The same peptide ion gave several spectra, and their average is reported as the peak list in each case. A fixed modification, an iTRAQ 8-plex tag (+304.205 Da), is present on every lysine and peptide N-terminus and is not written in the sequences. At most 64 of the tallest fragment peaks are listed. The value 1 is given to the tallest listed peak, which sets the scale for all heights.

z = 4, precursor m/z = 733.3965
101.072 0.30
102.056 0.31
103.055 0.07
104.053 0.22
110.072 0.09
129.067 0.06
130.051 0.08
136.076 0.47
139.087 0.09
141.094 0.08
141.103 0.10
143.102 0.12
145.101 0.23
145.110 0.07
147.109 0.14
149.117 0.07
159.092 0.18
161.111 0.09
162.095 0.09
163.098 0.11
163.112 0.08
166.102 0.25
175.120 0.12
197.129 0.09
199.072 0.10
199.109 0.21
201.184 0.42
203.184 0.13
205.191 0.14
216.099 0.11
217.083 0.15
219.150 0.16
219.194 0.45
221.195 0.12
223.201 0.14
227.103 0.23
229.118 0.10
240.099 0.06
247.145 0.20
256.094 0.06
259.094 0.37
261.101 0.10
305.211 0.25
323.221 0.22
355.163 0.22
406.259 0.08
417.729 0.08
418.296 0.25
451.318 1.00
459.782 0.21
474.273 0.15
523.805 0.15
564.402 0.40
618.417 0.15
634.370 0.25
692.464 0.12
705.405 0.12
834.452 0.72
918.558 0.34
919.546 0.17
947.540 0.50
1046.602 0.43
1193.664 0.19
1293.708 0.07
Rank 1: TLN(+0.98)AEIVFVMSQGTDTPEQLK, probability 0.99
Modified residues: deamidation on N3
Matched intensity: 46%
Bond coverage: 11 of 20
From protein: Phosphate acetyltransferase (pta, P0A9M8)
Taxon: Escherichia coli
Order taken from the database: L2-N3, V9-T16, P17-E18
Peak assignments:
| m/z | ion |
|---|---|
| 101.072 | imm. Q |
| 102.056 | imm. E |
| 104.053 | imm. M |
| 305.211 | cleaved tag |
| 355.163 | int PEQ |
| 406.259 | b1+ |
| 451.318 | y1+ |
| 459.782 | y5++ |
| 564.402 | y2+ |
| 634.370 | b3+ |
| 692.464 | y3+ |
| 705.405 | b4+ |
| 834.452 | b5+ |
| 918.558 | y5+ |
| 919.546 | a6+ |
| 947.540 | b6+ |
| 1046.602 | b7+ |
| 1193.664 | b8+ |

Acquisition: The origin of the sample is Escherichia coli. MS/MS fragmentation: HCD.